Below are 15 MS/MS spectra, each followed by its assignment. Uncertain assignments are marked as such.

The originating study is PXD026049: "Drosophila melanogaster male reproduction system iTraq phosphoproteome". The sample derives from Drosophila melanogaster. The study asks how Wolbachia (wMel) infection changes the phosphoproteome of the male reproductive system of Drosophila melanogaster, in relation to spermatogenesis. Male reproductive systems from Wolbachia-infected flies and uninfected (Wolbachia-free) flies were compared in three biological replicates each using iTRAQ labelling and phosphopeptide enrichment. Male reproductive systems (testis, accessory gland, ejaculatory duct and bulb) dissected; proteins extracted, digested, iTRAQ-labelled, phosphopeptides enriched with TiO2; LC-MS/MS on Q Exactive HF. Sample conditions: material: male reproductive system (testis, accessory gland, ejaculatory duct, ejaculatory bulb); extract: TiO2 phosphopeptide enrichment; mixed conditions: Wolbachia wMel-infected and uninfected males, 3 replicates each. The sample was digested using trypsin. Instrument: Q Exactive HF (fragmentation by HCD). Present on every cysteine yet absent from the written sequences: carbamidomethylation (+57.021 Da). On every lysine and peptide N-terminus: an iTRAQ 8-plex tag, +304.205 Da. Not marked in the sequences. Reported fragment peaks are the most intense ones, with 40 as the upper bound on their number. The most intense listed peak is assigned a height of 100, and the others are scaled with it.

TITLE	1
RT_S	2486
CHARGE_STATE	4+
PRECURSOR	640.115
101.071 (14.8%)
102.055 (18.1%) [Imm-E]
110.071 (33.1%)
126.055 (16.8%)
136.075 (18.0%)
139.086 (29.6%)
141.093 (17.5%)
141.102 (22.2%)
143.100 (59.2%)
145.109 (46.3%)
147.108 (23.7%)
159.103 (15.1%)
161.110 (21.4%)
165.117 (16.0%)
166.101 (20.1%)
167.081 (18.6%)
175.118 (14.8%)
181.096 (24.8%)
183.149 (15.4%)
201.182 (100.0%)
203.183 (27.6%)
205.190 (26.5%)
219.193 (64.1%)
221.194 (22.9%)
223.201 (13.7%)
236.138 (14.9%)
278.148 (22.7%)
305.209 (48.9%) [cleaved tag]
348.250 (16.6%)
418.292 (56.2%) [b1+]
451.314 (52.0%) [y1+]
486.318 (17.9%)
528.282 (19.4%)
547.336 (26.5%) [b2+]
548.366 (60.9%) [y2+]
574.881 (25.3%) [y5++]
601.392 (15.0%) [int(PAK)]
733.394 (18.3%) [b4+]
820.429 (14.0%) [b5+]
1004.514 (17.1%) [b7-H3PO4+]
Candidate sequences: {"IEEGSTT[Phospho]PPLPAKPK": "80%", "IEEGST[Phospho]TPPLPAKPK": "20%"}
The doubt is over which residue is modified.

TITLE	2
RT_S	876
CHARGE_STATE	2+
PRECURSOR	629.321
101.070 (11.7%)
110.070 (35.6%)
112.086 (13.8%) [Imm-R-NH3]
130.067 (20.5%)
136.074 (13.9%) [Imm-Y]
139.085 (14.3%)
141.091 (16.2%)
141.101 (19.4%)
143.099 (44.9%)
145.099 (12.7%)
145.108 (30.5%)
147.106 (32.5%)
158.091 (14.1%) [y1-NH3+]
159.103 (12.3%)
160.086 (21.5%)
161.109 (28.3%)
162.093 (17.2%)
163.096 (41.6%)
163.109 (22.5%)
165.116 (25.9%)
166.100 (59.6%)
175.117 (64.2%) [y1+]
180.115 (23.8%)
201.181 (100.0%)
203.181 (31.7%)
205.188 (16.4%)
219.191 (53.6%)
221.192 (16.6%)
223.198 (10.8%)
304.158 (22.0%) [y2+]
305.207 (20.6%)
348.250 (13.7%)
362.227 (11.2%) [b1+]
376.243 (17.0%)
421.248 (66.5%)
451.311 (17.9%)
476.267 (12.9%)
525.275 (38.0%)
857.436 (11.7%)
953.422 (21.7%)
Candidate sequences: {"GNVYSEER": "90%"}
Theoretical neutral mass: 1256.6304 Da
Explained intensity: 13%

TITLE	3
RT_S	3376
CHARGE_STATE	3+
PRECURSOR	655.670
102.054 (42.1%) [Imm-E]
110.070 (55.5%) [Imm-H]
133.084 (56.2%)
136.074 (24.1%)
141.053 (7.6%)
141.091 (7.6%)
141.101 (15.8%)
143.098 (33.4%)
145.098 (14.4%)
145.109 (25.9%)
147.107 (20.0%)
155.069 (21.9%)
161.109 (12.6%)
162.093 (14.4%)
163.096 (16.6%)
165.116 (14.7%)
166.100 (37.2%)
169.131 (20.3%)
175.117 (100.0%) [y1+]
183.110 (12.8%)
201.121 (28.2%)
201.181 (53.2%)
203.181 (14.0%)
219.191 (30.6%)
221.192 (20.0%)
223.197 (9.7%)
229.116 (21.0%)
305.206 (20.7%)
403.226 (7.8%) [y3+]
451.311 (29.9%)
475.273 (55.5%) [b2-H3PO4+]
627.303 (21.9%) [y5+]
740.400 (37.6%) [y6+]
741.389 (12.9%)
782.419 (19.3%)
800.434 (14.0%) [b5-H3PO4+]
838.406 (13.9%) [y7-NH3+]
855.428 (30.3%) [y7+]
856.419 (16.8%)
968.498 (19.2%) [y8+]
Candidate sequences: {"TS[Phospho]PVEVIDLSHLDR": "90%", "T[Phospho]SPVEVIDLSHLDR": "5%"}
The doubt is over which residue is modified.
Theoretical neutral mass: 1963.9923 Da
Explained intensity: 39%

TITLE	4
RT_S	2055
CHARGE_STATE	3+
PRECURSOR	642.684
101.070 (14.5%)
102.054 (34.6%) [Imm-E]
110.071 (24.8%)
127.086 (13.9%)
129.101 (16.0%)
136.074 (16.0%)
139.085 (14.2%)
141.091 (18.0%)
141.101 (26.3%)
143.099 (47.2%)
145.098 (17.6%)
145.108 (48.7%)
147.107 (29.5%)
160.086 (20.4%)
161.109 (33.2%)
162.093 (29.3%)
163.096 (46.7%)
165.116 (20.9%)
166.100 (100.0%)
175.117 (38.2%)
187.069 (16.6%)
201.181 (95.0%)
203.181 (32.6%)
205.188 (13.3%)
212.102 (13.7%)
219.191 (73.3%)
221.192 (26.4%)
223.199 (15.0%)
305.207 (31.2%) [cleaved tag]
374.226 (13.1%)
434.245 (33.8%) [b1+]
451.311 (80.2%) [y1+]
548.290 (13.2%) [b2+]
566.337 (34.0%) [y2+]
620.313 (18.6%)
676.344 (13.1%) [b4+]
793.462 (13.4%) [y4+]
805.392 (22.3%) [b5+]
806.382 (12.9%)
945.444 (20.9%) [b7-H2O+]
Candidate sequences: {"ENAGEASVANLDK": "99%"}
Theoretical neutral mass: 1925.0315 Da
Explained intensity: 25%

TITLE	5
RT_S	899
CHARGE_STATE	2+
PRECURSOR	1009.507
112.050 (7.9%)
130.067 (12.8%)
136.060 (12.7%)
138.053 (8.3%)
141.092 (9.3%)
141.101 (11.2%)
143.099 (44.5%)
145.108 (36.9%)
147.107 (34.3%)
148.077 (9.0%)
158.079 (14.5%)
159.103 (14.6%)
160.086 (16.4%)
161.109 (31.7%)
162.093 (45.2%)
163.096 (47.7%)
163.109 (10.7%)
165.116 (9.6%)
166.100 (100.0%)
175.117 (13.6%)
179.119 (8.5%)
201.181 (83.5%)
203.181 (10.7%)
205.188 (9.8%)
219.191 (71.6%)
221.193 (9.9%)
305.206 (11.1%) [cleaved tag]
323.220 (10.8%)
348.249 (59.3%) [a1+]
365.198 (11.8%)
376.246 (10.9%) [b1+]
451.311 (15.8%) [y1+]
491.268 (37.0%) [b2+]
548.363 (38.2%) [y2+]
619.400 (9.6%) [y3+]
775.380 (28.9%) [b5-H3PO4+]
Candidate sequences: {"ADSQS[Phospho]PATQEAPK": "80%", "ADS[Phospho]QSPATQEAPK": "15%", "ADSQSPAT[Phospho]QEAPK": "5%"}
The doubt is over which residue is modified.

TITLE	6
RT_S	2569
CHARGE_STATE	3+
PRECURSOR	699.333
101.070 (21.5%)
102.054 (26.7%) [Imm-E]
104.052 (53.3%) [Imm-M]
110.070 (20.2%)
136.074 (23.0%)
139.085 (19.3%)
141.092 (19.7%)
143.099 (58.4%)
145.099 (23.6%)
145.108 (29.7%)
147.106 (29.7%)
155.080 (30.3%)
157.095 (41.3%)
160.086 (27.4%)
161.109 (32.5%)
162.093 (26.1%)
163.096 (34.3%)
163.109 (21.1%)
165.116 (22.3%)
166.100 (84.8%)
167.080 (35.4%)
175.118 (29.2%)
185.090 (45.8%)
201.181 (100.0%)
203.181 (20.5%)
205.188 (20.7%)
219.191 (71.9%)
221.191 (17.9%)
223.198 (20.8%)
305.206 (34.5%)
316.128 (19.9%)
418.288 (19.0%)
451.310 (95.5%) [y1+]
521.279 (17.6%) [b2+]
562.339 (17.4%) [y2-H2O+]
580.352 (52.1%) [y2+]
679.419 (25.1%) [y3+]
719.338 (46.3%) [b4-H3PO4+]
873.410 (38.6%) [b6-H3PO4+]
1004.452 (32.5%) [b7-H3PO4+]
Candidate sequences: {"SES[Phospho]EPGMPSMVEK": "95%"}
Theoretical neutral mass: 2094.9828 Da
Explained intensity: 29%

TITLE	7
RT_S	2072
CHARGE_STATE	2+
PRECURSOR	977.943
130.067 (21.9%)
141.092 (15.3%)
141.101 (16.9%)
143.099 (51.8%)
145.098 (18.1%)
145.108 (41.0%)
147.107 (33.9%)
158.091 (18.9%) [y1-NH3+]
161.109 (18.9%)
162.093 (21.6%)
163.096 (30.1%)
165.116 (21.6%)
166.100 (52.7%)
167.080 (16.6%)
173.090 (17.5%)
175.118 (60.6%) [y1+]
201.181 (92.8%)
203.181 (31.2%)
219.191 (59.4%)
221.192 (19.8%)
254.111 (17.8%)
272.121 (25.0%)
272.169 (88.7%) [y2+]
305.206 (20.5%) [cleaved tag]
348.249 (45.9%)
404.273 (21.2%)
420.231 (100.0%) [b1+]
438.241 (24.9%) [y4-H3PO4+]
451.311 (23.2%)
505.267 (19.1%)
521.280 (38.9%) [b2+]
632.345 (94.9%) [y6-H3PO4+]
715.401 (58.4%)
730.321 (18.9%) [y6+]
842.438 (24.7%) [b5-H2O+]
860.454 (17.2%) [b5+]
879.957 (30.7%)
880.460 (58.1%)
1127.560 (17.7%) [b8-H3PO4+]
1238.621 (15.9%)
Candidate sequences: {"DTPIETPS[Phospho]PPPS[Phospho]PR": "50%", "DTPIET[Phospho]PSPPPS[Phospho]PR": "45%"}
The doubt is over which residue is modified.

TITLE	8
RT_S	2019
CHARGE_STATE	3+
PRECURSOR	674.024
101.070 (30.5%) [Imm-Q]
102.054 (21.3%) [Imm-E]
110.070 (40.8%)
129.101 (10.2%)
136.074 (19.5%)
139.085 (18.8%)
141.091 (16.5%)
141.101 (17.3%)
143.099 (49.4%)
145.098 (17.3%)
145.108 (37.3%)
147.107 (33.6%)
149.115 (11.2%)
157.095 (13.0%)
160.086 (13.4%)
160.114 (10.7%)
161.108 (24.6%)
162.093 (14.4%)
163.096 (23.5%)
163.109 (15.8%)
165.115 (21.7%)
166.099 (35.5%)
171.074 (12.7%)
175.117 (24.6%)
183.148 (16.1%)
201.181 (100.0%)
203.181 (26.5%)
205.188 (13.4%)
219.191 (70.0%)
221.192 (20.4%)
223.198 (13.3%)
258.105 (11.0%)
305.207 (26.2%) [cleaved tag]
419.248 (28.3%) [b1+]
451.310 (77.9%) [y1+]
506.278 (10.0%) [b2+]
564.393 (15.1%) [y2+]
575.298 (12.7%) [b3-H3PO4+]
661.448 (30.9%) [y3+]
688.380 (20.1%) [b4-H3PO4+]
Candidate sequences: {"NSS[Phospho]LQEAGTSPLK": "70%", "NSSLQEAGTS[Phospho]PLK": "25%"}
The doubt is over which residue is modified.

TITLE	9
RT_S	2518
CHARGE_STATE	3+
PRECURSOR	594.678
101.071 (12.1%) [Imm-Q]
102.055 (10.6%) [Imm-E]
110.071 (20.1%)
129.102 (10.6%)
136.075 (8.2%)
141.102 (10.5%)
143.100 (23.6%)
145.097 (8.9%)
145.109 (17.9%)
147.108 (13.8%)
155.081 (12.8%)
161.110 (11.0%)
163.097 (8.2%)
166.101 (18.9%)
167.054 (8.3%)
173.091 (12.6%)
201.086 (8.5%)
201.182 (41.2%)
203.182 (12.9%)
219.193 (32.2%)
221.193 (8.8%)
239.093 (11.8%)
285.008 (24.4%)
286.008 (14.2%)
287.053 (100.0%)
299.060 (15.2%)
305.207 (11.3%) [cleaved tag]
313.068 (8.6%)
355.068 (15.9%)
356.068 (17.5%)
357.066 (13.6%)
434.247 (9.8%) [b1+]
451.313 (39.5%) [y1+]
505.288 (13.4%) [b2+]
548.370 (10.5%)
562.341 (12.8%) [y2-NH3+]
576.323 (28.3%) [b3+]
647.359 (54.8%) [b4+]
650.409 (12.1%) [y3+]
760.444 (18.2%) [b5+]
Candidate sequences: {"EAAALATAEAQK": "99%"}
Theoretical neutral mass: 1781.0144 Da
Explained intensity: 30%

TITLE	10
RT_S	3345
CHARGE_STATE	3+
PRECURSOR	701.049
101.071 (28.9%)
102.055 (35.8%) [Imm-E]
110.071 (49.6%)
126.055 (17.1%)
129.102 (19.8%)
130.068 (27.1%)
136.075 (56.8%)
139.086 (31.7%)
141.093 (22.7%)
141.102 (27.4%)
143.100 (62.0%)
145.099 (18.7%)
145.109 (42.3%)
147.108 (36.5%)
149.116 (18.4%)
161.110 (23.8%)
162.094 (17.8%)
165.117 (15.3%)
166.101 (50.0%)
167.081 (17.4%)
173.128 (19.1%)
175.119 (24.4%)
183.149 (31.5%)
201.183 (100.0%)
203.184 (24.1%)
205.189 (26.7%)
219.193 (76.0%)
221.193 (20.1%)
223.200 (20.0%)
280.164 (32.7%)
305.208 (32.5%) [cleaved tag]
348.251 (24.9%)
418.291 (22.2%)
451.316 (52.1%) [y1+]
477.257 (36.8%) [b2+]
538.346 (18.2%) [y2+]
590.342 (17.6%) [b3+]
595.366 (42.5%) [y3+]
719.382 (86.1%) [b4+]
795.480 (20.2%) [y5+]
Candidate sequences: {"GDLEPIS[Phospho]PLSIGSK": "99%"}
Theoretical neutral mass: 2100.1329 Da
Explained intensity: 25%

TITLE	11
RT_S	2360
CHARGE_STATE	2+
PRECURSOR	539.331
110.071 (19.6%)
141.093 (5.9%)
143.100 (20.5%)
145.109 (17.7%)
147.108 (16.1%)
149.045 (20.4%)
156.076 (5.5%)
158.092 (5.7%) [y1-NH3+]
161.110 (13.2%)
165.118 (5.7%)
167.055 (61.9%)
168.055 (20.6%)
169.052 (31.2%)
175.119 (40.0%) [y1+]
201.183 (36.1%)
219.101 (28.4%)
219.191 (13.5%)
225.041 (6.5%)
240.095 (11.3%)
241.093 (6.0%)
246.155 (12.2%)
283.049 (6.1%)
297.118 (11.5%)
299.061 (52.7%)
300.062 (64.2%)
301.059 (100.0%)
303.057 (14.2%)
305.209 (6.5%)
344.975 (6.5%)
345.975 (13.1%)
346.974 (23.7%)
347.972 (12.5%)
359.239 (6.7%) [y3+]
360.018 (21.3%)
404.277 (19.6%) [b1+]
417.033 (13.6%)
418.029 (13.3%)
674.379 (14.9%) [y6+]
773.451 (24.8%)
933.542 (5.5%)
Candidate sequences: {"VLSDALR": "35%", "VVESALR": "25%"}
The fragments do not clearly separate these candidates.

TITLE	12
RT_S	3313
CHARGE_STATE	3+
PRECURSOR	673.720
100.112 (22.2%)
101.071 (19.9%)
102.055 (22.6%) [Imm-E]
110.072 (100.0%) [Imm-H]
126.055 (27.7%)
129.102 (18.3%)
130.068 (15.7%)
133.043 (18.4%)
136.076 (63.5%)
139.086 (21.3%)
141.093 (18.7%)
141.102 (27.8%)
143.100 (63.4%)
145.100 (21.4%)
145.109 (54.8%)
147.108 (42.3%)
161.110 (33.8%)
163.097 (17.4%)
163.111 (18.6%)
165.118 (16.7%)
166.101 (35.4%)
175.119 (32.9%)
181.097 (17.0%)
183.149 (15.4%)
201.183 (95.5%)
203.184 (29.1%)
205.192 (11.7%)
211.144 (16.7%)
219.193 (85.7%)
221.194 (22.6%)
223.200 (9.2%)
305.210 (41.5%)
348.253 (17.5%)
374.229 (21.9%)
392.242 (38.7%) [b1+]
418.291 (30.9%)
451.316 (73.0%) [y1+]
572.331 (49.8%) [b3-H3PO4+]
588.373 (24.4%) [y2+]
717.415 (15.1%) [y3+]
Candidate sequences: {"SPT[Phospho]PPLIVLEHK": "90%"}
Theoretical neutral mass: 2018.1427 Da
Explained intensity: 24%

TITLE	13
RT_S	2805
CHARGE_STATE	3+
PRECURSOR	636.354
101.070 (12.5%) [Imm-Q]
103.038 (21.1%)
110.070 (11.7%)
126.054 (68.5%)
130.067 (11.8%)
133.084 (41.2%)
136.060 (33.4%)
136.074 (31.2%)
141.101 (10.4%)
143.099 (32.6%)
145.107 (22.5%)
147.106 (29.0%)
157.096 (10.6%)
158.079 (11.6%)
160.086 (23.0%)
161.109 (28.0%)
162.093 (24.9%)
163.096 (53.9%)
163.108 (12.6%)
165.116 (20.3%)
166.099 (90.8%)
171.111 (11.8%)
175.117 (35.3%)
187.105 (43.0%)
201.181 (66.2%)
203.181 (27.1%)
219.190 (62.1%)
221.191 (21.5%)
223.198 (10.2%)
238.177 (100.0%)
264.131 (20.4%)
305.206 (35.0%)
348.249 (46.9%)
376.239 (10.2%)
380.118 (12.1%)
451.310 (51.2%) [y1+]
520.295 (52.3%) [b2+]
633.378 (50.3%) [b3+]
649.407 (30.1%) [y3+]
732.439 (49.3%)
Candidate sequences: {"SQIVFPTT[Phospho]PTK": "70%", "SQIVFPT[Phospho]TPTK": "15%"}
The doubt is over which residue is modified.

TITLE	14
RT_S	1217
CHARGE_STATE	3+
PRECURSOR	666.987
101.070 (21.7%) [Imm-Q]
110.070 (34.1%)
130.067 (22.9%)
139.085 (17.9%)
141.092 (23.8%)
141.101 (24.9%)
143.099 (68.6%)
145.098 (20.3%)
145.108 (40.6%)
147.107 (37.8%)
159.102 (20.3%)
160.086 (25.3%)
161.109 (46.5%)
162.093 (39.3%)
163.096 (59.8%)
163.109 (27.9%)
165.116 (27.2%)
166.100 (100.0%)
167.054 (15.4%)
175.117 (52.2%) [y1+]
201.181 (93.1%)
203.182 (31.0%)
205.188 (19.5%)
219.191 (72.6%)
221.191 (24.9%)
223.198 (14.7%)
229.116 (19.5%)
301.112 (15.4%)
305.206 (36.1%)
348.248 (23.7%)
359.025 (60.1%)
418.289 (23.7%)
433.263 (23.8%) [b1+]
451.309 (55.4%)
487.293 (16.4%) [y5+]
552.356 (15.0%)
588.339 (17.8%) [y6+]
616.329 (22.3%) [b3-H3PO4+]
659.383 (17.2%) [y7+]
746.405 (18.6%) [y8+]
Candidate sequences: {"QNS[Phospho]PAGGADASATGGVVR": "90%"}
Theoretical neutral mass: 1997.9475 Da
Explained intensity: 14%

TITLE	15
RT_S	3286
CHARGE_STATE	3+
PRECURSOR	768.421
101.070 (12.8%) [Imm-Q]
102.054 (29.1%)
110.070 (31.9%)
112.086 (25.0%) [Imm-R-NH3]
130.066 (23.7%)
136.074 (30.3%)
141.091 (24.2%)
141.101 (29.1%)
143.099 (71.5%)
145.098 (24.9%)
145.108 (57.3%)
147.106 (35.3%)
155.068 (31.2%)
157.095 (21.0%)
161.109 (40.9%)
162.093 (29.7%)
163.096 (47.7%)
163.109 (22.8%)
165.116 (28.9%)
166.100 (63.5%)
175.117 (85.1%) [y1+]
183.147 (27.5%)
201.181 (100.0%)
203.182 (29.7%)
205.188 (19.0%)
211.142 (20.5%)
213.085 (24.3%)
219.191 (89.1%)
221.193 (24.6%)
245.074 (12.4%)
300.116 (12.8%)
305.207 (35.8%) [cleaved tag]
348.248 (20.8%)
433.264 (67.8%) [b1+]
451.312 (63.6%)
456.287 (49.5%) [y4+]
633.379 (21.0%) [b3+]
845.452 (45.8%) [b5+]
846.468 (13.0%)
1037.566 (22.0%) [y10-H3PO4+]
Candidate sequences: {"QLSPDLPIPSTARS[Phospho]PLAR": "80%", "QLSPDLPIPS[Phospho]TARSPLAR": "5%"}
The doubt is over which residue is modified.